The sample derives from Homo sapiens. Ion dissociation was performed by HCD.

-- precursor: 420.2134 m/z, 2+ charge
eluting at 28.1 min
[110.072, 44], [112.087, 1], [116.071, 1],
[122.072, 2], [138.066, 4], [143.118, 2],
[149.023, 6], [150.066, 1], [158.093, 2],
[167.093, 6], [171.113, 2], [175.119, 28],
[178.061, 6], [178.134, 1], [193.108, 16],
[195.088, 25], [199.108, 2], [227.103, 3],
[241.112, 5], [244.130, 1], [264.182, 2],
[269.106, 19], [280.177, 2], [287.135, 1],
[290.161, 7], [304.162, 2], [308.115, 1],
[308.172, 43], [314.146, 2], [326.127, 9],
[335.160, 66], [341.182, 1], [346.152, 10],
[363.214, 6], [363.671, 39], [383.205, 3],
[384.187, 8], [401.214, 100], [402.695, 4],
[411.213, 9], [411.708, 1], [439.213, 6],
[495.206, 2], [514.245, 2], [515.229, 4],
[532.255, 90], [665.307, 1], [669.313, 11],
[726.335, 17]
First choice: LGHMPER (prob. 80%); else IGHMPER (prob. 15%)
Observed mass: 838.412 Da
Fragment assignments (best match): 175.119 -> y1 | 304.162 -> y2 | 401.214 -> y3 | 532.255 -> y4 | 669.313 -> y5 | 335.160 -> y5++ | 726.335 -> y6 | 363.671 -> y6++ | 171.113 -> b2 | 308.172 -> b3 | 439.213 -> b4 | 665.307 -> b6 | 158.093 -> y1-NH3 | 287.135 -> y2-NH3 | 383.205 -> y3-H2O | 384.187 -> y3-NH3 | 514.245 -> y4-H2O | 515.229 -> y4-NH3 | 290.161 -> b3-H2O | 143.118 -> a2 | 280.177 -> a3 | 411.213 -> prec-H2O++ | 167.093 -> internal GH-CO | 195.088 -> internal GH | 199.108 -> internal PE-CO | 227.103 -> internal PE | 241.112 -> internal HM-CO | 269.106 -> internal HM | 326.127 -> internal GHM | 110.072 -> imm. H | 112.087 -> imm. R-NH3